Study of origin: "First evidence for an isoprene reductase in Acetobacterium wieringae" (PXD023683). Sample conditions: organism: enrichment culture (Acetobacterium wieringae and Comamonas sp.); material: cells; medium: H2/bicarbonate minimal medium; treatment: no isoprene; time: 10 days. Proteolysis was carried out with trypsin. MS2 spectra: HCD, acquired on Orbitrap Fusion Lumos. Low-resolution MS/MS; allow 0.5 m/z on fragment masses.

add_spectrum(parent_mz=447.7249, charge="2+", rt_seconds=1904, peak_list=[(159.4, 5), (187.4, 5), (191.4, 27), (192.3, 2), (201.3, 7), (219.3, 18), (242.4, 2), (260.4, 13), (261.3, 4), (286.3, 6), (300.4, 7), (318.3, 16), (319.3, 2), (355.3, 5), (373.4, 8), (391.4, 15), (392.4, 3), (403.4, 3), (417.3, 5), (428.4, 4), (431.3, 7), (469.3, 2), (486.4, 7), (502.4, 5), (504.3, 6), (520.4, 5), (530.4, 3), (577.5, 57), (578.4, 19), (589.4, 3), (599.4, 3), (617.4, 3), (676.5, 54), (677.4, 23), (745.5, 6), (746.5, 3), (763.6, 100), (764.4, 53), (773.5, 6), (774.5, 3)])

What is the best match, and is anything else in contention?
* MSVGEMLK, high, 99%

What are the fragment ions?
y7 = 763.6, y5 = 577.5, y6 = 676.5, y7 isotope = 764.4, a2 = 191.4, y6 isotope = 677.4, y5 isotope = 578.4, b2 = 219.3, b3 = 318.3, y3 = 391.4, y2 = 260.4, b5-H2O = 486.4, b2-H2O = 201.3, b3-H2O = 300.4, b5 = 504.3, y7-H2O = 745.5, y4 = 520.4, y4-H2O = 502.4, y3 isotope = 392.4, b6-H2O = 617.4, y2-H2O = 242.4